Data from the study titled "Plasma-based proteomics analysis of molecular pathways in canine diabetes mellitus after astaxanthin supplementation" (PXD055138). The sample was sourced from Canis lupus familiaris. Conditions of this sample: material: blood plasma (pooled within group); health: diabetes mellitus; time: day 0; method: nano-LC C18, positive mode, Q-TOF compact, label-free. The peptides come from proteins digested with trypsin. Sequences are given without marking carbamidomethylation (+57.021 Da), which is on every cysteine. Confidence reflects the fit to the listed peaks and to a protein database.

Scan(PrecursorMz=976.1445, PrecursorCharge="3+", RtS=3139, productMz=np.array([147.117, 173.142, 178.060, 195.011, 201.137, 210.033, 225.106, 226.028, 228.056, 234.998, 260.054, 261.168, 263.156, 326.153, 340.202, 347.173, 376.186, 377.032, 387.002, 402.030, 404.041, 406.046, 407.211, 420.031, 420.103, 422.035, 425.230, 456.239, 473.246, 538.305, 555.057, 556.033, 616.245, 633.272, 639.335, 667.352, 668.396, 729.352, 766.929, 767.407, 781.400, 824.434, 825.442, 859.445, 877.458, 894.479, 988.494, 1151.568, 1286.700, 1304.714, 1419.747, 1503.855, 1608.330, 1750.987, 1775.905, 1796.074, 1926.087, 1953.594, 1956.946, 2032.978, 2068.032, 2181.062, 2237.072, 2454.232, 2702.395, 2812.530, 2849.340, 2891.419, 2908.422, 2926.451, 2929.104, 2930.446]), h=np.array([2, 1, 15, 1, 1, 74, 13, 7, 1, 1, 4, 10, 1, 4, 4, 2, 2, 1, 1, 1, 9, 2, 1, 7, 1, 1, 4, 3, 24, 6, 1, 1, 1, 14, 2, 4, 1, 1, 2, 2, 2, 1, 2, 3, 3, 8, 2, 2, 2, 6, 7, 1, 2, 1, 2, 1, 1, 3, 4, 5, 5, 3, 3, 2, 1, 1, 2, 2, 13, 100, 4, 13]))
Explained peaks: y1 +K = 147.12; y2 +N = 261.17; y3 +D = 376.19; y4 +P = 473.25; y5 +C = 633.27; y7 +LL = 859.45; y8 +E = 988.49; y9 +Y = 1151.57; y17 = 2032.98; y23 = 2702.40; b2 +HS = 225.11; b3 +T = 326.15; b4 +V = 425.23; b5 +L = 538.31; b6 +E = 667.35; b7 +N = 781.40; b8 +L = 894.48; b12 = 1304.71; b13 +D = 1419.75; b14++ +L = 766.93; b15++ +D = 824.43; b16 +Q = 1775.91; b18 +YE = 2068.03; b19 +L = 2181.06; b21 +LC = 2454.23; y5-NH3 = 616.25; y6-NH3 = 729.35; b4-H2O = 407.21; b8-NH3 = 877.46; b12-H2O = 1286.70; precursor = 2926.45; int(PNK) = 340.20
Interpretation: HSTVLENLPNKADLDQYELLCPDNK - very likely
Mods: only the fixed ones | Molecular formula: C126H200N34O44S | Calculated mass: 2925.4178 Da | Matched intensity: 56% | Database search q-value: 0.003 | Precursor neutral mass: 2925.412 Da | Order taken from the database: H1-S2, P9-A12